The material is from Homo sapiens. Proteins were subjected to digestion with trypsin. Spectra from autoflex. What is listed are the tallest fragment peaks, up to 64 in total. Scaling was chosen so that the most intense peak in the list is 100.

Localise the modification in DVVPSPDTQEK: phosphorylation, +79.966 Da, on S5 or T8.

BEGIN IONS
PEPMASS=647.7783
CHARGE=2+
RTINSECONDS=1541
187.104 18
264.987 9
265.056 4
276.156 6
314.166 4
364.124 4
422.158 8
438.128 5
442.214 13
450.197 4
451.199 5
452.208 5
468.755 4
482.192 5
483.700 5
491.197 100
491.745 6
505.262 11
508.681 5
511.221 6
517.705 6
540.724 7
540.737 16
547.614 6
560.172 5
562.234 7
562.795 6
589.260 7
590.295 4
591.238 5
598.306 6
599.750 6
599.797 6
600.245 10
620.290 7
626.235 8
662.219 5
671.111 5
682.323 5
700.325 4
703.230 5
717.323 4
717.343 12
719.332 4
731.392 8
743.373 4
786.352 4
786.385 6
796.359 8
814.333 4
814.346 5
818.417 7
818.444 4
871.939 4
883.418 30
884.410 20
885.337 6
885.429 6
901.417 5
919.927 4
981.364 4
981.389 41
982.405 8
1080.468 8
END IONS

Position of the modification: S5. Written out: DVVPS[Phospho]PDTQEK. Ion(s) y4 at 505.262, y5 at 620.290 and y6 at 717.343: match for S5, no match for T8.

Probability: 0.99
Fragment ions:
mz,ion
265.056,internal PS[Phospho]
276.156,y2
314.166,b3
364.124,internal VPS[Phospho]
442.214,y8-H3PO4++
482.192,y8-H2O++
491.197,y8++
491.745,y9-H3PO4++
505.262,y4
540.737,y9++
620.290,y5
700.325,y6-NH3
717.343,y6
786.352,y7-H3PO4
883.418,y8-H3PO4
981.389,y8
1080.468,y9